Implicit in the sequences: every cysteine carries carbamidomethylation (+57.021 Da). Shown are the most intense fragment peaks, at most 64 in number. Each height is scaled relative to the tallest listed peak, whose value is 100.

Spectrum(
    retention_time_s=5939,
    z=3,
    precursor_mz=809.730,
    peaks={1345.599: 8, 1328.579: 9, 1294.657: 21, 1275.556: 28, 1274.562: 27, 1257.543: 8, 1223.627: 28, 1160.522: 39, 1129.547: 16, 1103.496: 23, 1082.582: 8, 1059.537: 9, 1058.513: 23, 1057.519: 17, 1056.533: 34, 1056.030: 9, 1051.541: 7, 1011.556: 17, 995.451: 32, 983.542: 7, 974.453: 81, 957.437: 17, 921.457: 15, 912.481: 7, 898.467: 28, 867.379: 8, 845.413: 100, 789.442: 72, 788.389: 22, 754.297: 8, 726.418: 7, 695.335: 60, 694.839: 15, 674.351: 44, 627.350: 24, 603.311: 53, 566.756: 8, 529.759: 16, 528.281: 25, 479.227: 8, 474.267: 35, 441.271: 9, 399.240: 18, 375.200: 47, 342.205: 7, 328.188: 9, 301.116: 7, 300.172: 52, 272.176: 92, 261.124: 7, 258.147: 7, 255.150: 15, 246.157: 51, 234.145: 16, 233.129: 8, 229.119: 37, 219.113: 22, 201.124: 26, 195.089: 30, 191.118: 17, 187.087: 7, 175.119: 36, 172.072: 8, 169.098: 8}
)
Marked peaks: 175.12 y(1) +R, 246.16 y(2) +A, 375.20 y(3) +E, 474.27 y(4) +V, 603.31 y(5) +E, 674.35 y(6) +A, 788.39 y(7) +N, 845.41 y(8) +G, 974.45 y(9) +E, 1103.50 y(10) +E, 1160.52 y(11) +G, 1274.56 y(12) +N, 1345.60 y(13) +A, 300.17 b(2) +WI, 399.24 b(3) +V, 528.28 b(4) +E, 627.35 b(5) +V, 726.42 b(6) +V, 898.47 b(8) +DG, 1011.56 b(9) +L, 1082.58 b(10) +A, 957.44 y(9)-NH3, 1257.54 y(12)-NH3, 1328.58 y(13)-NH3, 272.18 a(2), 172.07 internal NG, 201.12 internal VE-CO, 229.12 internal VE, 301.12 internal NGE, 328.19 internal VEV, 342.21 internal IVE, 441.27 internal IVEV, 1275.56 y(12) M+1
Assignment: WIVEVVDGLAANGEEGNAEVEAR (0.99)
Theoretical neutral mass: 2426.1714 Da
Bond coverage: 20 of 22
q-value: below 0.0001
Protein match: Serine hydroxymethyltransferase (glyA, A1B0I7)
Residues: 387-409
Precursor neutral mass: 2426.168 Da
Order not shown by the fragments: W1-I2, D7-G8

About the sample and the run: Taxonomy: Paracoccus denitrificans PD1222. Conditions of this sample: strain: PD1222; material: cells; time: mid-exponential phase; extract: SDS lysate, tryptic peptides (SP3). Digestion enzyme: trypsin. The instrument used was Q Exactive.